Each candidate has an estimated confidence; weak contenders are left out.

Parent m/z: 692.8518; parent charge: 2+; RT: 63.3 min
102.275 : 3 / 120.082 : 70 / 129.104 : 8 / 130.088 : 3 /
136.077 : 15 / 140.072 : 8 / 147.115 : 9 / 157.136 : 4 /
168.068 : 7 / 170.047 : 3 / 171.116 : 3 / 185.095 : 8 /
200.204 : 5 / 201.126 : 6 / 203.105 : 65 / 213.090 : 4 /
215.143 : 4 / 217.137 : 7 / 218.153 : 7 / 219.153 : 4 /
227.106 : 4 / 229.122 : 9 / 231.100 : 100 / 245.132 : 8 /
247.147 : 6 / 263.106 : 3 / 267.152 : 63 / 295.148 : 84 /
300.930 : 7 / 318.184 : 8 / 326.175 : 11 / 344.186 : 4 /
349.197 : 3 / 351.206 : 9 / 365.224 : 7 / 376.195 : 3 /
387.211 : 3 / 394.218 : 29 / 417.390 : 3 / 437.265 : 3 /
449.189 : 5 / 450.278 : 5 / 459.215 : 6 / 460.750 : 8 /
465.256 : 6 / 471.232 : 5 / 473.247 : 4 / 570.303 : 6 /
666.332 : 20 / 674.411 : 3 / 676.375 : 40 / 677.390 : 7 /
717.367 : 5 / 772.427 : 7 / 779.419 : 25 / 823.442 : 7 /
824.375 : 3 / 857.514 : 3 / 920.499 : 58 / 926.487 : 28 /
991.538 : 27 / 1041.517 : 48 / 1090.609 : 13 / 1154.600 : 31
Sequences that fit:
#1 TEIDFLN(-17.03)GFFAK (70%)
Neutral mass: 1383.689 Da
What each peak is:
102.275 : 3 = none / 120.082 : 70 = Imm-F / 129.104 : 8 = y_1-18 / 130.088 : 3 = y_1-17 /
136.077 : 15 = none / 140.072 : 8 = none / 147.115 : 9 = y_1 / 157.136 : 4 = none /
168.068 : 7 = none / 170.047 : 3 = none / 171.116 : 3 = none / 185.095 : 8 = none /
200.204 : 5 = none / 201.126 : 6 = y_2-17 / 203.105 : 65 = a_2 / 213.090 : 4 = b_2-18 /
215.143 : 4 = none / 217.137 : 7 = none / 218.153 : 7 = y_2 / 219.153 : 4 = none /
227.106 : 4 = none / 229.122 : 9 = ID internal / 231.100 : 100 = b_2 / 245.132 : 8 = none /
247.147 : 6 = none / 263.106 : 3 = DF internal / 267.152 : 63 = FF-28 internal / 295.148 : 84 = FF internal /
300.930 : 7 = none / 318.184 : 8 = none / 326.175 : 11 = b_3-18 / 344.186 : 4 = b_3 /
349.197 : 3 = none / 351.206 : 9 = none / 365.224 : 7 = y_3 / 376.195 : 3 = none /
387.211 : 3 = none / 394.218 : 29 = none / 417.390 : 3 = none / 437.265 : 3 = none /
449.189 : 5 = N(-17.03)GFF internal / 450.278 : 5 = none / 459.215 : 6 = b_4 / 460.750 : 8 = none /
465.256 : 6 = none / 471.232 : 5 = none / 473.247 : 4 = none / 570.303 : 6 = none /
666.332 : 20 = y_6 / 674.411 : 3 = none / 676.375 : 40 = none / 677.390 : 7 = none /
717.367 : 5 = none / 772.427 : 7 = none / 779.419 : 25 = y_7 / 823.442 : 7 = none /
824.375 : 3 = none / 857.514 : 3 = none / 920.499 : 58 = none / 926.487 : 28 = y_8 /
991.538 : 27 = none / 1041.517 : 48 = y_9 / 1090.609 : 13 = none / 1154.600 : 31 = y_10

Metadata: Enzyme used for proteolysis: trypsin. Peptides were fragmented with HCD and the spectra were recorded on Q Exactive HF-X.